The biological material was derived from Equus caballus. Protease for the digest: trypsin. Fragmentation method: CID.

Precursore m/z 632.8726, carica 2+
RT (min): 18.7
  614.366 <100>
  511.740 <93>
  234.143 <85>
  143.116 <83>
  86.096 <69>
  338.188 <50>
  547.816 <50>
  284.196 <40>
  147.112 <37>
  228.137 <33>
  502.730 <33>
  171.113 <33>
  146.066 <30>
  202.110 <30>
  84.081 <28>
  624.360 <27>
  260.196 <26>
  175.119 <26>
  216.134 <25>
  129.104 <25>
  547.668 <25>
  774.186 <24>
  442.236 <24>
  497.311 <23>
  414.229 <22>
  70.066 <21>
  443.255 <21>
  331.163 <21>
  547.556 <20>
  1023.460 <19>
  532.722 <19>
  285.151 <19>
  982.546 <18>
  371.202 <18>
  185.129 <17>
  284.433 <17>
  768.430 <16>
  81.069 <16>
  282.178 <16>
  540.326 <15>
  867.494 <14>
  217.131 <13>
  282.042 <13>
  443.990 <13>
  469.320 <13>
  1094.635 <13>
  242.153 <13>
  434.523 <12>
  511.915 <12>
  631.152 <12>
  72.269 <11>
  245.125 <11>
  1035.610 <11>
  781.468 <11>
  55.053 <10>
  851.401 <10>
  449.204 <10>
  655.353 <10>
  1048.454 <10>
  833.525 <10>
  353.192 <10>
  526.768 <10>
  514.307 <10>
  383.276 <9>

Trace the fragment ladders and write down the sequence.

The neutral mass calculated from the precursor m/z 632.8726 and charge 2+ is 1263.731 Da.

y ions, from the C-terminus, starting at water plus a proton (19.018):
y1 147.112: +128.094 = K
y2 234.143: +87.031 = S
y3 371.202: +137.059 = H
y4 442.236: +71.034 = A
y6 655.353: +213.117 = a gap that could be G + R, or N + V
y7 768.430: +113.077 = L/I
y8 867.494: +99.064 = V
y10 1094.635: +227.141 = a gap that could be A + R, or L/I + N, or Q + V
Mass difference, last y ion to MH+: 170.10 = a gap that could be A + V, or G + L/I

Take a proton (1.007) as the start and read the b series from the N-terminus:
b2 171.113: +170.106 = a gap that could be A + V, or G + L/I
b3 284.196: +113.083 = L/I
b5 497.311: +213.115 = a gap that could be G + R, or N + V

Joining the ladders at b 284.196 and y 867.494: 114.06 = N

That gives {170.106}LNVL{213.117}AHSK; these steps do not settle the rest. Leu and Ile weigh the same, so both are written L.

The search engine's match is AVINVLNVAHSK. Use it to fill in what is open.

- AV: calculated 170.106, observed 170.106
- NV: calculated 213.111, observed 213.117
The whole peptide comes to 1263.730 Da, against 1263.731 measured.

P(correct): 0.99
Fragment matches: 234.14 y2, 143.12 a2, 86.10 imm L/I, 547.82 y10(2+), 284.20 b3, 147.11 y1, 171.11 b2, 84.08 imm K-17, 624.36 precursor-17(2+), 216.13 y2-18, 442.24 y4, 497.31 b5, 371.20 y3, 768.43 y7, 867.49 y8, 1094.64 y10, 655.35 y6, 353.19 y3-18